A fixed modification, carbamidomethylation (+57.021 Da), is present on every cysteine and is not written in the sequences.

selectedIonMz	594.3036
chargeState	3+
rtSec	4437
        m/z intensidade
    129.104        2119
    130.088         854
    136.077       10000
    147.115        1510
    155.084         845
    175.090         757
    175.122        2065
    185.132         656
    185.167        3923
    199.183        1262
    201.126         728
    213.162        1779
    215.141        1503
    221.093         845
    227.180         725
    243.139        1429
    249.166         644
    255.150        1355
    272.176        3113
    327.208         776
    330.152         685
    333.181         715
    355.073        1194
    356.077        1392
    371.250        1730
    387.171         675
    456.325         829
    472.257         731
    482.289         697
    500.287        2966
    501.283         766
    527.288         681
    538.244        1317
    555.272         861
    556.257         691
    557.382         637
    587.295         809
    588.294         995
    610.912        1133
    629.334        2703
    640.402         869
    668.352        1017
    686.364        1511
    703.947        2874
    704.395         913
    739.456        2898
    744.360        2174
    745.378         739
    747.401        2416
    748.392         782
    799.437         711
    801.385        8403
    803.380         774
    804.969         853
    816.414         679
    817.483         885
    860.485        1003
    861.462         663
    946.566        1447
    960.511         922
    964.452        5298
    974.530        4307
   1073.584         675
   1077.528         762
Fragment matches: 136.08 -> Y immonium, 801.39 -> y7, 964.45 -> y8, 185.17 -> int VL-CO, 272.18 -> y2, 500.29 -> y4, 629.33 -> y5, 744.36 -> y6, 175.12 -> y1, 213.16 -> int VL, 371.25 -> y3, 686.36 -> b7-H2O, 255.15 -> y2-NH3, 221.09 -> int YG, 155.08 -> b2, 587.30 -> b6-H2O, 1077.53 -> y9, 201.13 -> int SI, 387.17 -> b4-H2O
Likeliest peptide: GPYSISVLYGDEEVPR
Reliability: 99%
Modifications: none
Monoisotopic mass: 1779.8679 Da
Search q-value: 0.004
From protein: Filamin-A (FLNA, P21333)
Residues: 1517-1532
Specificity: one end was not made by the enzyme

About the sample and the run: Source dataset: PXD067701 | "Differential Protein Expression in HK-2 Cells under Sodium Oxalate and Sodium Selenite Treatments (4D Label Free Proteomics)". The sample under study is from Homo sapiens. The digesting enzyme was trypsin. Note that the data were acquired on Q Exactive with HCD fragmentation.